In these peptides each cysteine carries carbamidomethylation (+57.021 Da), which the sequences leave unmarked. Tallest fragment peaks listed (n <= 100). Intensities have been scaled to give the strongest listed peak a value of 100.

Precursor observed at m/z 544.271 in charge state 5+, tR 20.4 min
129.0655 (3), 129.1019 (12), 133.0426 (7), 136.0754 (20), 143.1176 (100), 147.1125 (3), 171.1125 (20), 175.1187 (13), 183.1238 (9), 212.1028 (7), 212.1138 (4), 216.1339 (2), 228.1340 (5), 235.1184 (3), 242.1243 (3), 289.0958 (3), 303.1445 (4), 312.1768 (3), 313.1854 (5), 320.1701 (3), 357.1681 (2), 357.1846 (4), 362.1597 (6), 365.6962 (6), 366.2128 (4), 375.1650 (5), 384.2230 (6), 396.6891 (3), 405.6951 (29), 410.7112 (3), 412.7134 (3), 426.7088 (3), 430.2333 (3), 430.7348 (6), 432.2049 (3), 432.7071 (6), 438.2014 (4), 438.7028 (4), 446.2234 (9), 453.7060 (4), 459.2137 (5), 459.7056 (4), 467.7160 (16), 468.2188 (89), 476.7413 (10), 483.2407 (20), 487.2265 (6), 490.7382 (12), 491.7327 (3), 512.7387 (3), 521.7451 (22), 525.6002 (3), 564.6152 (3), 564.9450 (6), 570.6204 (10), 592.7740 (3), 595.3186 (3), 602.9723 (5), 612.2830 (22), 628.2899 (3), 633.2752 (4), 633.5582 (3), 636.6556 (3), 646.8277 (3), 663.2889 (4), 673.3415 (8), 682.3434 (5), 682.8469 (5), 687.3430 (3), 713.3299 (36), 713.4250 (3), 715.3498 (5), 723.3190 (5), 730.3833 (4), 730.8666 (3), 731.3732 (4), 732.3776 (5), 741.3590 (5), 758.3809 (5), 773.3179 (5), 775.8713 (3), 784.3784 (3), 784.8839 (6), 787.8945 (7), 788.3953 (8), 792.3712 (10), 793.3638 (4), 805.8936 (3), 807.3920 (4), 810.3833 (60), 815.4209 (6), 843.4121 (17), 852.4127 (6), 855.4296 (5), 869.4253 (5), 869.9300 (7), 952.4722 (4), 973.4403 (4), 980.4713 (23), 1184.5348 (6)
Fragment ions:
- y1, 175.1187
- y2, 312.1768
- y4, 483.2407
- y4^2+, 242.1243
- y5, 612.2830
- y6, 713.3299
- y6^2+, 357.1681
- y7, 810.3833
- y7^2+, 405.6951
- y8, 973.4403
- y8^2+, 487.2265
- y10, 1184.5348
- y10^2+, 592.7740
- y11^2+, 628.2899
- y14^2+, 784.3784
- b2, 171.1125
- b3, 228.1340
- b18^3+, 636.6556
- y7-18, 792.3712
- y7-17, 793.3638
- y7-18^2+, 396.6891
- y14-17^2+, 775.8713
- a2, 143.1176
- internal GA, 129.0655
- internal PN, 212.1028
- internal SK, 216.1339
- internal HP, 235.1184
- internal GAC, 289.0958
- internal PSK, 313.1854
- internal PNY, 375.1650
- internal PSKA, 384.2230
- internal PSKAPN, 595.3186
- imm(C(cam)), 133.0426
- imm(Y), 136.0754
- y14^2+ isotope, 784.8839
Match: GLGACTSRPIHPSKAPNYPTEGNHR
P(correct): 99%
Modifications: only the fixed ones
Intensity explained: 48%
Bonds covered: 12 of 24
Protein match: NIF3-like protein 1 (NIF3L1, Q9GZT8)
Species: Homo sapiens
Measured neutral mass: 2716.319 Da
Order taken from the database: G1-L2, A4-H11, P12-K14, P16-N17, G22-N23

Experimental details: The sample was obtained from Homo sapiens. Proteins were digested with trypsin. The fragmentation method was HCD.